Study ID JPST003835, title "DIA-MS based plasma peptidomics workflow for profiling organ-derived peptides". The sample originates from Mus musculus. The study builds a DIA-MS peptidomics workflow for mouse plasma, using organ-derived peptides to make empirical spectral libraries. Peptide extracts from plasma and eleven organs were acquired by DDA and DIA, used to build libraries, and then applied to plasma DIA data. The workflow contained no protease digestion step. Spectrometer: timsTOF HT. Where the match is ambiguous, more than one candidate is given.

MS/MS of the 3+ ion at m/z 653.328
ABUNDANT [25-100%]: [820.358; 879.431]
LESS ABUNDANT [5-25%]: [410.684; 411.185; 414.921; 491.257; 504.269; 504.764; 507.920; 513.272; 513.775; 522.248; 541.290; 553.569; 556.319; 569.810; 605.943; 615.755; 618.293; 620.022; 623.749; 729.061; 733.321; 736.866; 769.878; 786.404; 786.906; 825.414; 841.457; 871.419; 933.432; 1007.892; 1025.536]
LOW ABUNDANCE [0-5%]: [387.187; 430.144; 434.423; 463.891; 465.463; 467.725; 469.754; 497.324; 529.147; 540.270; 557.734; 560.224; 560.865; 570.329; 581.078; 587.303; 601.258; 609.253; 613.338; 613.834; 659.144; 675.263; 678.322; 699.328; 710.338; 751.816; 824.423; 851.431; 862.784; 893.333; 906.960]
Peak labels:
y5 618.29
y6 +D 733.32
y7 +S 820.36
y7²⁺ 410.68
y8 +L 933.43
y13²⁺ 736.87
y14²⁺ +V 786.40
y16²⁺ +GE 879.43
b4 387.19
b10 1025.54
b10²⁺ 513.27
b11²⁺ +L 569.81
b12²⁺ +S 613.34
y5-NH3 601.26
y9-H2O²⁺ 522.25
b10-H2O²⁺ 504.27
b10-NH3²⁺ 504.76
y7²⁺ 13C 411.19
b10²⁺ 13C 513.78
b12²⁺ 13C 613.83
y14²⁺ 13C 786.91
Peptide candidates:
  SLGEVRTPGQLSDNNSRQ, probability 0.90
Modifications: none
Cleavages seen: 7 of 17
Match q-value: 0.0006